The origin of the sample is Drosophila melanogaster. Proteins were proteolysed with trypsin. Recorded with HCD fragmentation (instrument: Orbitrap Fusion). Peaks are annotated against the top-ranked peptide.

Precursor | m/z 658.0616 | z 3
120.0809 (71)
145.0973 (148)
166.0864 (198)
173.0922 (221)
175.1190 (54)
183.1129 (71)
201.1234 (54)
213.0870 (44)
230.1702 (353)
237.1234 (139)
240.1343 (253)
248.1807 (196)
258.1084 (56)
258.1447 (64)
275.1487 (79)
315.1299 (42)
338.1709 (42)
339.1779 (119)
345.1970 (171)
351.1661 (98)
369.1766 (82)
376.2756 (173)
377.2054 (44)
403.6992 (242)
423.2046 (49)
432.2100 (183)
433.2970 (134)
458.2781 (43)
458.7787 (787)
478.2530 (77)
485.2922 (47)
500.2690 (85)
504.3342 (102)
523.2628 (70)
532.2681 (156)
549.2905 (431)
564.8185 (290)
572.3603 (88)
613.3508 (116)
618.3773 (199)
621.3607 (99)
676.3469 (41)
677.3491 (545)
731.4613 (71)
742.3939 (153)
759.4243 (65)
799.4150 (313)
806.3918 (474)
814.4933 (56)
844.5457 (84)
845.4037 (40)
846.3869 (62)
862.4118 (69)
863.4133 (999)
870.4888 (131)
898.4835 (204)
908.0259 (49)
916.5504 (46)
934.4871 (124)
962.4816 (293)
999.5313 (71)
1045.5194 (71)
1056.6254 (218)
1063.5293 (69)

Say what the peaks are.
458.7787 b4^2+, 230.1702 tag ion, 564.8185 b6^2+, 1056.6254 y8, 618.3773 y4, 376.2756 y1, 345.1970 b1, 433.2970 y2, 504.3342 y3, 621.3607 b7^2+, 572.3603 int(K(+229.16)VD), 844.5457 y6, 731.4613 y5, 814.4933 y11^2+, 916.5504 b4

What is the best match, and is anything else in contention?
(+229.16)-DK(+229.16)VDPDLINAGK(+229.16)
Certainty: 0.99

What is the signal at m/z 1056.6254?
The ion at m/z 1056.6254 is y8, corresponding to the last 8 residues (PDLINAGK), charge 1+.

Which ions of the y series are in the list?
y1, y2, y3, y4, y5, y6, y8 and y11.

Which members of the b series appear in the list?
b1, b4, b6 and b7.

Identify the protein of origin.
Succinyl-CoA:3-ketoacid-coenzyme A transferase, mitochondrial (Scot, Q9W058), residues 353 to 364 (shared; other genes: 1).